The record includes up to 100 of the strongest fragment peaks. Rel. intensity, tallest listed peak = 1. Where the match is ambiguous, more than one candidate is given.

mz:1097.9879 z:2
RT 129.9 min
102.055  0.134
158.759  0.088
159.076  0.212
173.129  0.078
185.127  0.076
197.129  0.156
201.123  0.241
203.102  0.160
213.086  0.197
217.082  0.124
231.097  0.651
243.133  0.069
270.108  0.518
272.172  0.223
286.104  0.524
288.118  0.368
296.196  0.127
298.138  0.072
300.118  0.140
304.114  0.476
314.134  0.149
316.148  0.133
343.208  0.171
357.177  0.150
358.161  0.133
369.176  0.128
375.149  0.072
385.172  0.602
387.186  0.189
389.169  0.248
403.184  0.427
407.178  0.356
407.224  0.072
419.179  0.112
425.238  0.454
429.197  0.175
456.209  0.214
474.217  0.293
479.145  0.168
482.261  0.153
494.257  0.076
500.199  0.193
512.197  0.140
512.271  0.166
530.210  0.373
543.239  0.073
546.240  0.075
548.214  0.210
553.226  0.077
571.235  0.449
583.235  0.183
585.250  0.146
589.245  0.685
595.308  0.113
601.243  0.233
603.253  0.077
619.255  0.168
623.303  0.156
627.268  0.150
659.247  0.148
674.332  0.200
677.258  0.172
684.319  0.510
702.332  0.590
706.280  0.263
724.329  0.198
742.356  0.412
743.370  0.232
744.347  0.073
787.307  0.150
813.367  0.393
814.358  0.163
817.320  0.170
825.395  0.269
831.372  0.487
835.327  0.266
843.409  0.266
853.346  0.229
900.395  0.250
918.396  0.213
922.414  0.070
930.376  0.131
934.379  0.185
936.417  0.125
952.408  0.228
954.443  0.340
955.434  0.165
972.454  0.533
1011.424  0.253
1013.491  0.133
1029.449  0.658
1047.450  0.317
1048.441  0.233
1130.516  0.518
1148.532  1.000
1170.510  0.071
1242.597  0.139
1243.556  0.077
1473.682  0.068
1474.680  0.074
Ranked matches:
- SDTVADIESEPVVESTETEGT: 99%
Modifications: none; Calculated monoisotopic mass: 2193.9649 Da; Intensity explained: 62%; Source protein: SR-related and CTD-associated factor 8 (SCAF8, Q9UPN6); Protein positions: 1251-1271; Species: Homo sapiens; Precursor neutral mass: 2193.961 Da
Fragment annotation:
y4 407.18
y8 853.35
y9 +V 952.41
y11 +PV 1148.53
b3 +SDT 304.11
b4 +V 403.18
b5 +A 474.22
b6 +D 589.25
b7 +I 702.33
b8 +E 831.37
b9 +S 918.40
b10 +E 1047.45
b12 +PV 1243.56
y1-H2O 102.06
y2-H2O 159.08
y3-H2O 288.12
y4-H2O 389.17
y6-H2O 619.26
y7-H2O 706.28
y8-H2O 835.33
y11-H2O 1130.52
b3-H2O 286.10
b4-H2O 385.17
b5-H2O 456.21
b6-H2O 571.24
b7-H2O 684.32
b8-H2O 813.37
b9-H2O 900.40
b10-H2O 1029.45
a7 674.33
int(TV-CO) 173.13
int(PV) 197.13
int(TV) 201.12
int(TE-CO) 203.10
int(TE-H2O) 213.09
int(DT) 217.08
int(TE) 231.10
int(IE) 243.13
int(PVV) 296.20
int(DTV-H2O) 298.14
int(SEP) 314.13
int(DTV) 316.15
int(DIE) 358.16
int(DTVA) 387.19
int(STET) 419.18
int(EPVV) 425.24
int(ADIE) 429.20
int(PVVES) 512.27

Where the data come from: Organism: Homo sapiens. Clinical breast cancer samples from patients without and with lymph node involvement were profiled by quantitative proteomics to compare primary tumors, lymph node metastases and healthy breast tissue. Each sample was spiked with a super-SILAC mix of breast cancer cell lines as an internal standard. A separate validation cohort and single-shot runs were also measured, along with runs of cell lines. Fragmentation technique: HCD.